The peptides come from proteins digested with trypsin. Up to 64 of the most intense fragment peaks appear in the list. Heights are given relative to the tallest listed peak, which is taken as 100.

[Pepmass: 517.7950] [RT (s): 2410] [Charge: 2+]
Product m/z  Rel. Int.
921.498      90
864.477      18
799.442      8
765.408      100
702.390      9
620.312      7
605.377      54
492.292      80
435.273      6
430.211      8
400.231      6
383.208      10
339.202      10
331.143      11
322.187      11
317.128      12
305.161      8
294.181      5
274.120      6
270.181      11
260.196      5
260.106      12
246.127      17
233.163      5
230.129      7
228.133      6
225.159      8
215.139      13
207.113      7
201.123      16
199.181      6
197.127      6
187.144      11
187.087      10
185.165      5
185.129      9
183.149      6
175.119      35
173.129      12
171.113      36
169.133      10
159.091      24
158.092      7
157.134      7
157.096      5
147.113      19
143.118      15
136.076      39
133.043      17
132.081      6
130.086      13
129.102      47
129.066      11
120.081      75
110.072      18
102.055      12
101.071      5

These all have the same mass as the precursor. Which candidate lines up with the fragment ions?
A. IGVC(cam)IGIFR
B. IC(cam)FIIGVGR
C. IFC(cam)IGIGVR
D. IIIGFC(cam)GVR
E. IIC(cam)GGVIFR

The answer is A.

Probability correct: 0.99
Annotation: 175.119 (y1 +R); 322.187 (y2 +F); 435.273 (y3 +I); 492.292 (y4 +G); 605.377 (y5 +I); 765.408 (y6 +C(cam)); 383.208 (y6++); 864.477 (y7 +V); 921.498 (y8 +G); 171.113 (b2 +IG); 270.181 (b3 +V); 430.211 (b4 +C(cam)); 158.092 (y1-NH3); 305.161 (y2-NH3); 143.118 (a2); 129.102 (internal GV-CO); 157.096 (internal GV); 246.127 (internal C(cam)I-CO); 260.106 (internal VC(cam)); 274.120 (internal C(cam)I); 317.128 (internal GVC(cam)); 331.143 (internal C(cam)IG); 120.081 (imm(F)); 133.043 (imm(C(cam)))